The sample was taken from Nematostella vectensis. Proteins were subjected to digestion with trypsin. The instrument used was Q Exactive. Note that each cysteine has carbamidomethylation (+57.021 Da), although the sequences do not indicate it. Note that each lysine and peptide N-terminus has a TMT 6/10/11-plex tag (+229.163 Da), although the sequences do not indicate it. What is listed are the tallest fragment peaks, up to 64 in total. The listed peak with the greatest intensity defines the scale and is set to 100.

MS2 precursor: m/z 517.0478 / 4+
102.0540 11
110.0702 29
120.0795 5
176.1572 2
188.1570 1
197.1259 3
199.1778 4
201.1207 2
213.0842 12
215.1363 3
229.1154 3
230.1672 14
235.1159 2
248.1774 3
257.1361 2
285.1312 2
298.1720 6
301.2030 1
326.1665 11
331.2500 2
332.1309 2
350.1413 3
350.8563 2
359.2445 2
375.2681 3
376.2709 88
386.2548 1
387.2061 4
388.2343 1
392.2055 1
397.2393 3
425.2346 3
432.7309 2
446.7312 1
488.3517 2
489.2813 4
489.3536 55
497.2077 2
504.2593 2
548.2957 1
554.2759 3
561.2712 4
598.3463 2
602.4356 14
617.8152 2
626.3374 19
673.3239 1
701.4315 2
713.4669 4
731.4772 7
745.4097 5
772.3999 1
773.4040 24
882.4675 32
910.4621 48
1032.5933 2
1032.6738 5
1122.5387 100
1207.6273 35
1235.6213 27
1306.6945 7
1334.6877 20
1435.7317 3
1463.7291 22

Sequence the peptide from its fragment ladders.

Precursor m/z 517.0478 at 4+ works out to 2064.162 Da neutral mass.

The y series is read from the C-terminus and starts from water plus a proton (19.018):
y1 376.2709: +357.2531 = K(+229.16)
y2 489.3536: +113.0827 = L/I
y3 602.4356: +113.0820 = L/I
y4 731.4772: +129.0416 = E
From the end of the y ladder to the whole peptide (MH+): 1333.69 = unidentified residues

b series, read from the N-terminus, beginning at a proton (1.007):
b1 301.2030: +300.1957 = A with the terminal +229.16
b2 388.2343: +87.0313 = S
b3 489.2813: +101.0470 = T
b4 626.3374: +137.0561 = H
b5 773.4040: +147.0666 = F
b6 910.4621: +137.0581 = H
b8 1122.5387: +212.0766 = a gap that fits D + P (order open)
b9 1235.6213: +113.0826 = L/I
b10 1334.6877: +99.0664 = V
b11 1463.7291: +129.0414 = E
MH+ less water exceeds the last b ion by 583.43, corresponding to unidentified residues

That gives ASTHFH<212.0766>LVELLK; these steps do not settle the rest. Read L as L or I.

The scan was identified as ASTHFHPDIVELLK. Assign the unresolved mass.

212.0766 = PD (calculated 212.080)
Peptide mass: 2064.177 Da (calculated).

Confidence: 0.99
Assigned peaks: 102.0540: Imm-E | 110.0702: Imm-H | 120.0795: Imm-F | 201.1207: int DI-28 | 213.0842: int PD | 229.1154: int DI | 230.1672: tag ion | 235.1159: int HP | 257.1361: int HF-28 | 285.1312: int HF | 301.2030: b1 | 326.1665: int PDI | 350.1413: int HPD | 359.2445: y1-17 | 376.2709: y1 | 387.2061: b5^2 | 388.2343: b2 | 425.2346: int PDIV | 446.7312: b6-18^2 | 489.2813: b3 | 489.3536: y2 | 497.2077: int FHPD | 504.2593: b7^2 | 554.2759: int PDIVE | 598.3463: a4 | 602.4356: y3 | 626.3374: b4 | 713.4669: y4-18 | 731.4772: y4 | 745.4097: a5 | 773.4040: b5 | 882.4675: a6 | 910.4621: b6 | 1122.5387: b8 | 1207.6273: a9 | 1235.6213: b9 | 1306.6945: a10 | 1334.6877: b10 | 1435.7317: a11 | 1463.7291: b11